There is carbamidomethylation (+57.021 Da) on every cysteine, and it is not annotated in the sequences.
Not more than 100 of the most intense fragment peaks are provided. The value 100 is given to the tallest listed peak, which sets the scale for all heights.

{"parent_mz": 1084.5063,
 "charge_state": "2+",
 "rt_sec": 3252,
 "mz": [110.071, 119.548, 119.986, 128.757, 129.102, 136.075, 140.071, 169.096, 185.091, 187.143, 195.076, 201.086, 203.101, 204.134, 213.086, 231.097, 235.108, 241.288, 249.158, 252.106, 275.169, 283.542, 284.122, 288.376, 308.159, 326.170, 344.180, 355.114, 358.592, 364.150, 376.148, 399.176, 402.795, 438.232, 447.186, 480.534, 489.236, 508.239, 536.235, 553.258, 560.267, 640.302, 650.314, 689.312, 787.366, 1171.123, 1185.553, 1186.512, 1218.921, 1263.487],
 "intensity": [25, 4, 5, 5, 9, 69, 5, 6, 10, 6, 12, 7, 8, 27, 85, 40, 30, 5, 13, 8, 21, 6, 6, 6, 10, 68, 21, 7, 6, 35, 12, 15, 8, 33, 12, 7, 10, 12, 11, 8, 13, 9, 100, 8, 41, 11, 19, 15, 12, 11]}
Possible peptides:
1. ETIYAEYIFNHHPDYAGK: 99%
Error: -1.4 ppm
Bond coverage: 9 of 17
From protein: Arginine deiminase (arcA, A0AA87TEY8)
Observed mass: 2166.998 Da
Residues whose order the peaks leave open: E1-T2, Y4-I8, F9-H11, G17-K18
Explained peaks: 110.071 (immonium H), 129.102 (y1-H2O), 136.075 (immonium Y), 201.086 (int AE), 203.101 (a2), 204.134 (y2), 213.086 (b2-H2O), 231.097 (b2), 235.108 (int YA), 252.106 (int NH), 275.169 (y3), 326.170 (b3-H2O), 344.180 (b3), 364.150 (int YAE), 376.148 (int PDY), 399.176 (int FNH), 438.232 (y4), 447.186 (int PDYA), 489.236 (b4-H2O), 536.235 (y5-NH3), 553.258 (y5), 560.267 (b5-H2O), 650.314 (y6), 689.312 (b6-H2O), 787.366 (y7), 1185.553 (y10)

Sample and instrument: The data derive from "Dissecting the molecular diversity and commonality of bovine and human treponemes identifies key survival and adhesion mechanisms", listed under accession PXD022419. The sample: material: cell pellet. Proteins were proteolysed with trypsin. What were the spectra measured on? Q Exactive.